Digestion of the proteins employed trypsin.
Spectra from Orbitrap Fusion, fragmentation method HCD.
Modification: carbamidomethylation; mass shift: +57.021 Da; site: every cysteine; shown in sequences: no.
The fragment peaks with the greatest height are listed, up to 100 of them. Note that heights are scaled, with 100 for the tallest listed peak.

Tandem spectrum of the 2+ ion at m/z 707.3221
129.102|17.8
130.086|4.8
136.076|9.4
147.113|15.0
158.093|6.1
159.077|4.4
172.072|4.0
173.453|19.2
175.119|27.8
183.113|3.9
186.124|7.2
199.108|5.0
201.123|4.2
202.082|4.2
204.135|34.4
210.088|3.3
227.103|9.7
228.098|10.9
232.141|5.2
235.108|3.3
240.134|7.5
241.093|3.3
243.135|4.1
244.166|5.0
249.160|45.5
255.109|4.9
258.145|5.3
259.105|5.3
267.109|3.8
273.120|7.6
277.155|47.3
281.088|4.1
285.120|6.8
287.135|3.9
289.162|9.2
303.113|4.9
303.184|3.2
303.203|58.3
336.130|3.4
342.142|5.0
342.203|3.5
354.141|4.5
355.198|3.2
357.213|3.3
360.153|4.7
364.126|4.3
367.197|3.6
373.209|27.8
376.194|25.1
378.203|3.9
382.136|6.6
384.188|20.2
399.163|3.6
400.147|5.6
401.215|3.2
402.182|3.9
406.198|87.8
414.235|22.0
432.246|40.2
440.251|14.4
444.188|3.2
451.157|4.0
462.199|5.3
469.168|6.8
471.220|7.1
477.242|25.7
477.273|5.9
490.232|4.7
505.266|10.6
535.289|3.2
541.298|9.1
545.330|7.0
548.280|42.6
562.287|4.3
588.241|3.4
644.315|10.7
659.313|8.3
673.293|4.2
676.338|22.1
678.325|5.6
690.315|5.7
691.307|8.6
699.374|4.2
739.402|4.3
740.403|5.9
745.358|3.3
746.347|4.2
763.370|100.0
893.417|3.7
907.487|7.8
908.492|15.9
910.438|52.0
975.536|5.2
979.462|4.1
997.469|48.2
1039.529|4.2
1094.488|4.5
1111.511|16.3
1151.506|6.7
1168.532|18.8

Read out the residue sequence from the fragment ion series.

The precursor m/z of 707.3221 at charge 2+ translates to a neutral mass of 1412.630 Da.

Beginning at water plus a proton (19.018), read the y ions from the C-terminus:
y1 175.119: +156.101 = R
y2 232.141: +57.022 = G
y3 289.162: +57.021 = G
y4 376.194: +87.032 = S
y5 477.242: +101.048 = T
y6 548.280: +71.038 = A
y7 676.338: +128.058 = Q
y8 763.370: +87.032 = S
y9 910.438: +147.068 = F
y10 997.469: +87.031 = S
y11 1111.511: +114.042 = N
y12 1168.532: +57.021 = G
Subtract the last y ion from the whole peptide (MH+): 245.10 = a gap, not read here

Combined: [gap 245.10]GNSFSQATSGGR. These steps give only the mass of each gap.

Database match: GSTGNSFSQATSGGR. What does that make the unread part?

245.10 = GST (calculated 245.101)
Its calculated mass is 1412.628 Da, and the precursor gives 1412.630.

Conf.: very strong
Ion assignments:
- y8, 763.370
- y9, 910.438
- y10, 997.469
- y6, 548.280
- y1, 175.119
- y5, 477.242
- y4, 376.194
- y7, 676.338
- y12, 1168.532
- y11, 1111.511
- b3-H2O, 228.098
- y3, 289.162
- y7-NH3, 659.313
- internal TGN, 273.120
- b4-H2O, 285.120
- y12-NH3, 1151.506
- y1-NH3, 158.093
- b5-NH3, 400.147
- internal GNS, 259.105
- y2, 232.141
- internal TGN-H2O, 255.109
- y10-H2O(2+), 490.232
- internal STGN, 360.153
- y11-NH3, 1094.488
- internal SGG, 202.082
- y8-NH3, 746.347
- y10-H2O, 979.462
- internal SQA, 287.135
- y9-NH3, 893.417
- b5-H2O, 399.163
- y8-H2O, 745.358
- internal GNS-H2O, 241.093
Apparently also in the isolation window: KEVM[Oxidation]PAPTPAPEK/2 at m/z 705.87, with y1 147.113, b2 258.145, b3 357.213, y3 373.209, y5 541.298, y7 739.402, y9 907.487